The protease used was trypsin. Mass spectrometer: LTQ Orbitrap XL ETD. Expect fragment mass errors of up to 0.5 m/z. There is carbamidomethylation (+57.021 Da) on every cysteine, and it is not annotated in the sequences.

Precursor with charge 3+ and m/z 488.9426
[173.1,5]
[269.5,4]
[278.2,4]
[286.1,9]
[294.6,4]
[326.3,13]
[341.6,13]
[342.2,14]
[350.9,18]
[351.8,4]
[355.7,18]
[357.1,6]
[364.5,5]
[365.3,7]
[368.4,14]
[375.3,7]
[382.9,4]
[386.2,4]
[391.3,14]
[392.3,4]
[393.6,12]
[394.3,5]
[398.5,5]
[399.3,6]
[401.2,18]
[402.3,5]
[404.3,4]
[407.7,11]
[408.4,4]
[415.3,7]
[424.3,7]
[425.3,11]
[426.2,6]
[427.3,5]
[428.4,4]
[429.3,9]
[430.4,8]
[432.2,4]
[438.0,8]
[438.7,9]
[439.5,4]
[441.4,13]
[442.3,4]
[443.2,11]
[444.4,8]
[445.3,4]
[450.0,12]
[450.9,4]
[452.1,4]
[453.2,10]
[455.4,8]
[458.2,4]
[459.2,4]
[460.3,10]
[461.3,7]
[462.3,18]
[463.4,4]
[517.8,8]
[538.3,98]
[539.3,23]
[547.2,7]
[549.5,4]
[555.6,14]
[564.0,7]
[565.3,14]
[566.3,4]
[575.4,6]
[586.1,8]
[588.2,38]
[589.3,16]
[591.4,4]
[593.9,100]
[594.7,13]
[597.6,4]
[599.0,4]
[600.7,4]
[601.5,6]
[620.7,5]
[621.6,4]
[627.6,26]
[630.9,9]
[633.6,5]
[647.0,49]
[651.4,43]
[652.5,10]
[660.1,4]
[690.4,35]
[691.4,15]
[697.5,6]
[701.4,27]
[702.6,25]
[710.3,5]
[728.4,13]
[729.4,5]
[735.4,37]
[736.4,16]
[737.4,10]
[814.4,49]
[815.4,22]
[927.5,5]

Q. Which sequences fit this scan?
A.
1. ATVKGEDLIFIMK [0.99]

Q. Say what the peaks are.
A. 173.1 = b2; 278.2 = y2; 326.3 = y5++; 342.2 = b7-H2O++; 382.9 = y6++; 391.3 = y3; 392.3 = y3 isotope; 407.7 = b8++; 429.3 = a5; 538.3 = y4; 539.3 = y4 isotope; 647.0 = y11++; 651.4 = y5; 652.5 = y5 isotope; 697.5 = y12++; 701.4 = b7; 814.4 = b8; 815.4 = b8 isotope; 927.5 = b9

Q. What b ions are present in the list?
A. b2, b7, b8 and b9.

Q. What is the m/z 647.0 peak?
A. The ion observed at m/z 647.0 is y11++. It represents the last 11 residues (VKGEDLIFIMK), charge 2+.

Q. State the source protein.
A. Uncharacterized protein (TCDM_08028, V5BD50), residues 206 to 218.